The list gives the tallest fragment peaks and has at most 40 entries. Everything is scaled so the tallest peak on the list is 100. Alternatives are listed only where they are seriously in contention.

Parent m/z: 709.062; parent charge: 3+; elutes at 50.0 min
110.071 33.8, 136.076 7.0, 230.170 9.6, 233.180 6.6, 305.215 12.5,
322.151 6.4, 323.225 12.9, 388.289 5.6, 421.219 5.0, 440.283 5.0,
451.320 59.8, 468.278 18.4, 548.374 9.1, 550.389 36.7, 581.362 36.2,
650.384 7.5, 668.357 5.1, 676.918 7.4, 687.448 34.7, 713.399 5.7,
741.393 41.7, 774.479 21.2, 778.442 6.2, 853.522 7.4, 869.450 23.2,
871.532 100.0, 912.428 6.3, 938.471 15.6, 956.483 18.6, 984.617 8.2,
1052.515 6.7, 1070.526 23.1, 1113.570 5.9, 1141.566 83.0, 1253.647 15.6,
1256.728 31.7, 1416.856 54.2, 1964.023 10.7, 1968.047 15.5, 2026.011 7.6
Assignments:
- 451.320: y1
- 550.389: y2
- 687.448: y3
- 774.479: y4
- 871.532: y5
- 984.617: y6
- 1256.728: y9
- 468.278: b1
- 581.362: b2
- 741.393: b3
- 869.450: b4
- 956.483: b5
- 1070.526: b6
- 1141.566: b7
- 853.522: y5-H2O
- 938.471: b5-H2O
- 1052.515: b6-H2O
- 440.283: a1
- 713.399: a3
- 1113.570: a7
- 322.151: internal-PSH
- 421.219: internal-PSHV
- 110.071: immonium H
- 136.076: immonium Y
- 305.215: tag ion
Candidates, best first: {"[+304.2071]-YLC[+57.0215]QSNALPSHVK[+304.2071]": "very strong, 99%"}
Theoretical neutral mass: 2124.1647 Da; Share of listed intensity explained: 78%; Bond coverage: 12 of 12; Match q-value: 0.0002

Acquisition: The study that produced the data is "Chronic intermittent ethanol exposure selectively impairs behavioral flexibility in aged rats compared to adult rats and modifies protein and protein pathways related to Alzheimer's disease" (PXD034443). The sample is from Rattus norvegicus. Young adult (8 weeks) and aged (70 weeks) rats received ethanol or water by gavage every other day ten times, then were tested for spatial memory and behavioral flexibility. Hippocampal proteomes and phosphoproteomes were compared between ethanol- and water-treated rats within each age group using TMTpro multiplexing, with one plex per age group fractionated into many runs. Recorded for this sample: material: hippocampus; time: aged (70 weeks old at start); tmt mix: ethanol gavage and water gavage rats; fraction: 12. The digestion used trypsin. Spectra from Q Exactive HF.